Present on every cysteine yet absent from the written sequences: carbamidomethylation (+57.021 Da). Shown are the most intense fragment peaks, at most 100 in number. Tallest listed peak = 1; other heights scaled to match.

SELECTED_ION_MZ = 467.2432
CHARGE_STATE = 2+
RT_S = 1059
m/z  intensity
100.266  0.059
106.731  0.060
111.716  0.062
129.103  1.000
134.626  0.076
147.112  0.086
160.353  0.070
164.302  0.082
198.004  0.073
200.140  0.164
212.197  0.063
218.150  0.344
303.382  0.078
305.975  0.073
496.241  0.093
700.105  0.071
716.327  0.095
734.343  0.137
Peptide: AKTHYDAK
Posterior probability: 99%
Competing matches: none in contention
Modifications: none
Elemental formula: C41H64N12O13
Precursor error: +0.3 ppm
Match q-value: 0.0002
Protein: Nuclear mitotic apparatus protein 1 (NUMA1, Q14980)
Neutral mass: 932.472 Da
Stretches of unproven order: A1-K2, T3-H4, Y5-D6
Annotated peaks: 129.103 y1-H2O; 147.112 y1; 200.140 b2; 218.150 y2; 496.241 y4; 716.327 b6; 734.343 y6

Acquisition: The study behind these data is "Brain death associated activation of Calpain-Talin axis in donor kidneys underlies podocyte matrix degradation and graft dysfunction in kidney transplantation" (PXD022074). The sample was taken from Homo sapiens. The sample: run type: fraction series; material: kidney cortex biopsy, pooled; fraction: gel slice 05. The sample was digested using trypsin. The instrument in this experiment was Q Exactive HF.